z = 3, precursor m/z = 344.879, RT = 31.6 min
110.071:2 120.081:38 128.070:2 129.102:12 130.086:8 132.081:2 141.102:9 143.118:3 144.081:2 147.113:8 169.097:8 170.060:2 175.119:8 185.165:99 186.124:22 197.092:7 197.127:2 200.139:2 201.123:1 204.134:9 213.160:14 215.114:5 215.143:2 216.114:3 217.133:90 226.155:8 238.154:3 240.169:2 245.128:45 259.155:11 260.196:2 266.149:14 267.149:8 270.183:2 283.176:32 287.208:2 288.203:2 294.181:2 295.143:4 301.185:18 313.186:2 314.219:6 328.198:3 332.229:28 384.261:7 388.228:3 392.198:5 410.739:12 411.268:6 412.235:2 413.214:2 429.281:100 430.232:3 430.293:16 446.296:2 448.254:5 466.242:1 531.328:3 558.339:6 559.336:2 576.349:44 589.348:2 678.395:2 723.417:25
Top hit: VIPFFPK[+57.0215]K, probability 75%
Neutral mass: 1031.615 Da
Labelled peaks: 147.113 is y1+ | 332.229 is y2+ | 429.281 is y3+ | 215.143 is y3++ | 576.349 is y4+ | 723.417 is y5+ | 410.739 is y6++ | 213.160 is b2+ | 129.102 is y1-H2O+ | 130.086 is y1-NH3+ | 314.219 is y2-H2O+ | 411.268 is y3-H2O+ | 558.339 is y4-H2O+ | 185.165 is a2+ | 217.133 is PF-CO internal | 245.128 is PF internal | 267.149 is FF-CO internal | 283.176 is PK[+57.0215] internal | 295.143 is FF internal | 392.198 is PFF internal | 120.081 is imm. F

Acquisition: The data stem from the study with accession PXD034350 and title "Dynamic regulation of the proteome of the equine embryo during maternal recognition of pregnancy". Sample origin: Equus caballus. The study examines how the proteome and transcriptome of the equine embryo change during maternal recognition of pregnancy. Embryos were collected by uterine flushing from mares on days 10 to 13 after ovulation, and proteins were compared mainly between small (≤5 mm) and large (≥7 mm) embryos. Recorded for this sample: material: embryo (conceptus). The peptides result from digestion with trypsin. Mass spectrometer: Q Exactive HF. Fragmentation method: HCD.